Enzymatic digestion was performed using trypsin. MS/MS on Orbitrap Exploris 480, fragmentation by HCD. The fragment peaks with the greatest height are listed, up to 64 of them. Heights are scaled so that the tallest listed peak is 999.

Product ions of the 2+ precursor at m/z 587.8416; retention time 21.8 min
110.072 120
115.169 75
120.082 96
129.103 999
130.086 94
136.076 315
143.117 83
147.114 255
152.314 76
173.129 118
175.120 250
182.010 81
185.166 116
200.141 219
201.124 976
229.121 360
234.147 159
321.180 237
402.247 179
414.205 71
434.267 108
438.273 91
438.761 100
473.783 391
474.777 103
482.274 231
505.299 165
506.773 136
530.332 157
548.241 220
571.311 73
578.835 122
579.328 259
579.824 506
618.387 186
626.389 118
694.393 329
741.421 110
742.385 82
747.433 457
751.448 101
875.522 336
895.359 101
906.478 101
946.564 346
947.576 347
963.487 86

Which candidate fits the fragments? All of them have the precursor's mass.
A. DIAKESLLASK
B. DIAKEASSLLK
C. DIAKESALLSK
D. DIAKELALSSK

Answer: D (DIAKELALSSK). Count the b and y ions that match: 9 for A, 8 for B, 9 for C and 13 for D.

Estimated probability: 0.99
Peak annotations: y1+ (147.114); y2+ (234.147); y3+ (321.180); y4+ (434.267); y5+ (505.299); y6+ (618.387); y7+ (747.433); y8+ (875.522); y8++ (438.273); y9+ (946.564); y9++ (473.783); y10++ (530.332); b2+ (229.121); b7+ (741.421); y1-H2O+ (129.103); y1-NH3+ (130.086); a2+ (201.124); precursor-H2O++ (578.835); precursor-NH3++ (579.328); AK internal (200.141); y9+ M+1 (947.576)